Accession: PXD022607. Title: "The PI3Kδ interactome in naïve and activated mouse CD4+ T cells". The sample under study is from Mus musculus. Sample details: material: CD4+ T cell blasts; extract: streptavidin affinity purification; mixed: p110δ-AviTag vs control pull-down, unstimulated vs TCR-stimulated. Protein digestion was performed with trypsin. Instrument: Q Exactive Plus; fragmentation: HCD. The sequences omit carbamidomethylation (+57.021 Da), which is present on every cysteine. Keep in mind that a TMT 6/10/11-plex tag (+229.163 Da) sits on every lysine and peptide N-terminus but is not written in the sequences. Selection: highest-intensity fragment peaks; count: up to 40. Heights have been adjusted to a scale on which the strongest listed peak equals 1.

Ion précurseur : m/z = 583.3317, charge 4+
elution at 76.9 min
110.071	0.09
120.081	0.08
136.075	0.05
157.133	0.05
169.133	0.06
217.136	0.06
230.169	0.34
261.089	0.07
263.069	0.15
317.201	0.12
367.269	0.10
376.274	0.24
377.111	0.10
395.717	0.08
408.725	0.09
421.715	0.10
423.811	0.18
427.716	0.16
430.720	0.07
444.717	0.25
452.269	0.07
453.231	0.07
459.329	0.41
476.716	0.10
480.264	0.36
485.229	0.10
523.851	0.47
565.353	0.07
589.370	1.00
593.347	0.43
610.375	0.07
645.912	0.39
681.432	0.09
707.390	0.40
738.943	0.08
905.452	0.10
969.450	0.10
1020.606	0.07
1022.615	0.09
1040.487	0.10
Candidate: SYLNM[Oxidation]DAIMEAIKK
ID confidence: 0.99
PTMs: oxidation on M5; Chemical formula: C95[13C]12H179N20[15N]3O29S2; Theoretical neutral mass: 2329.2994 Da; Precursor error: -0.7 ppm; Bonds covered: 13 of 13; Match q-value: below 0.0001; Source protein: Propionyl-CoA carboxylase alpha chain, mitochondrial (Pcca, Q91ZA3); Organism: Mus musculus; Observed mass: 2329.298 Da; Stretches of unproven order: none
Annotated peaks: 589.370 y6^2+, 523.851 y5^2+, 593.347 b3, 459.329 y4^2+, 707.390 b4, 645.912 y7^2+, 480.264 b2, 230.169 cleaved tag, 376.274 y1, 423.811 y3^2+, 263.069 internal M[Oxidation]D, 317.201 b1, 367.269 y2^2+, 969.450 b6, 1040.487 b7, 905.452 b6-CH4SO, 377.111 internal NM[Oxidation]D, 681.432 y8^2+, 738.943 y9^2+, 565.353 a3, 452.269 a2, 261.089 internal ME, 136.075 immonium Y